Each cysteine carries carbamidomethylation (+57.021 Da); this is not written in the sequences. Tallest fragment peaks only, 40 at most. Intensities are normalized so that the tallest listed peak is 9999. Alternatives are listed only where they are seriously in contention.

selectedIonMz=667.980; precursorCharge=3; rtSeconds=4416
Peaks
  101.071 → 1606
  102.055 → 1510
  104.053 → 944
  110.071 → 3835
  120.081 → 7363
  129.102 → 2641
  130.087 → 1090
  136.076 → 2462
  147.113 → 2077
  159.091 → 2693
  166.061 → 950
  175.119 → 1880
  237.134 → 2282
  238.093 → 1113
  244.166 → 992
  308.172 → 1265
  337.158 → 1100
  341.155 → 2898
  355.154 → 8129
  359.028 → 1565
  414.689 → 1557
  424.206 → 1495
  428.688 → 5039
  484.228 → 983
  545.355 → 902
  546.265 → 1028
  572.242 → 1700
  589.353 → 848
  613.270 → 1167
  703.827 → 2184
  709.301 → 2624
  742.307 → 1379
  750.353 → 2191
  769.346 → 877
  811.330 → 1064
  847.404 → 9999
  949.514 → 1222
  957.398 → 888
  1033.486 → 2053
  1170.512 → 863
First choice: (carb)-RDEAGHFLWPGFGENAR
Estimated confidence: 99%
Modifications: carbamylation on the N-terminus
Monoisotopic mass: 2000.9242 Da
Share of listed intensity explained: 58%
Organism: Homo sapiens
Order not fixed by the main ion series: R1-G5, G11-F12, G13-A16
Assigned peaks: imm. E 102.055; imm. H 110.071; imm. F 120.081; imm. W 159.091; y1 175.119; b6++ 355.154; y8++ 424.206; b7++ 428.688; y5 546.265; b5 572.242; b6 709.301; y7 750.353; y8 847.404; y9 1033.486

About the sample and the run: The sample is from Homo sapiens. Experimental condition: material: liver tissue; method: LC-MS/MS, Q Exactive HF. Enzyme: trypsin. Peptides were fragmented with HCD.